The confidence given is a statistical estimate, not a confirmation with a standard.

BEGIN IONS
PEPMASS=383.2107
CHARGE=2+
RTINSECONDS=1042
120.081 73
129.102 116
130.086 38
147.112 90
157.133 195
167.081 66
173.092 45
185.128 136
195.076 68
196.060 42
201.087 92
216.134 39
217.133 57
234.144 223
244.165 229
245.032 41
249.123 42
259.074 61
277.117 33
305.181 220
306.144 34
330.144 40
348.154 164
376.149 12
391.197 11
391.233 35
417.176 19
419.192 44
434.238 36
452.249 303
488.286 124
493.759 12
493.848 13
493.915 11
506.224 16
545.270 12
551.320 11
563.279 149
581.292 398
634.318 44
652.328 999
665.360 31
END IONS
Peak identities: 120.081: Imm-F, 129.102: y1-H2O, 130.086: y1-NH3, 147.112: y1, 157.133: a2, 173.092: internal AE-CO, 185.128: b2, 201.087: internal AE, 216.134: y2-H2O, 234.144: y2, 249.123: internal EF-CO, 277.117: internal EF, 305.181: y3, 306.144: internal FAS, 330.144: internal AEF-H2O, 348.154: internal AEF, 419.192: internal AEFA, 434.238: y4-H2O, 452.249: y4, 563.279: y5-H2O, 581.292: y5, 634.318: y6-H2O, 652.328: y6
Assignment: IAEFASK
Estimated confidence: firm, 99%
Also possible: none
PTMs: none; Mass error: -0.0 ppm; Explained intensity: 80%; Bond coverage: 6 of 6; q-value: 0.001; Protein: Uncharacterized protein (SS50377_19176, V6LAL9); Protein's organism: Spironucleus salmonicida; Order taken from the database: none

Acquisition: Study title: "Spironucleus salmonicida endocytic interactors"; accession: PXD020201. The biological material was derived from Spironucleus salmonicida. Conditions of this sample: extract: native anti-HA co-immunoprecipitation eluate. Digestion was done with trypsin. Measurements were performed with Orbitrap Fusion Lumos as the instrument.